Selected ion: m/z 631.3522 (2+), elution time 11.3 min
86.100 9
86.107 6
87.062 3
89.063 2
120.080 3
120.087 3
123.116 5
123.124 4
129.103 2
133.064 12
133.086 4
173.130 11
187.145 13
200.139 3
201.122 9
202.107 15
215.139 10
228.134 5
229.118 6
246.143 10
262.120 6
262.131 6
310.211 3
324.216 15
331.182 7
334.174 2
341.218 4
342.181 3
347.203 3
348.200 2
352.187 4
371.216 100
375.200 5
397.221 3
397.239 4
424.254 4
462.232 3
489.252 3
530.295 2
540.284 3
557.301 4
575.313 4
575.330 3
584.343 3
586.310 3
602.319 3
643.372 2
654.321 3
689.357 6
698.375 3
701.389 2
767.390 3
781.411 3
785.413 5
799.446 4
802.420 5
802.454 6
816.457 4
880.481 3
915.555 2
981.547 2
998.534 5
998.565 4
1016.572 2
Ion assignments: 120.080 (Imm-F), 173.130 (a2), 201.122 (b2), 228.134 (y2-18), 229.118 (y2-17), 246.143 (y2), 462.232 (b4), 557.301 (b5-18), 575.313 (b5), 689.357 (b6), 785.413 (b7-17), 998.565 (b9-18), 1016.572 (b9)
Peptide: TVFNLNLITLN 99%
Mods: none; Elemental formula: C58H96N14O17; Calculated monoisotopic mass: 1260.7078 Da; Mass error: -14.2 ppm; Cleavages seen: 5 of 10; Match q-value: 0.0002; Source protein: Tol-Pal system protein TolB (tolB, O25751); Precursor neutral mass: 1260.690 Da

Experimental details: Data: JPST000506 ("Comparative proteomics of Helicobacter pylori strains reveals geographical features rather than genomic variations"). The sample: organism: Helicobacter pylori. Protease for the digest: trypsin.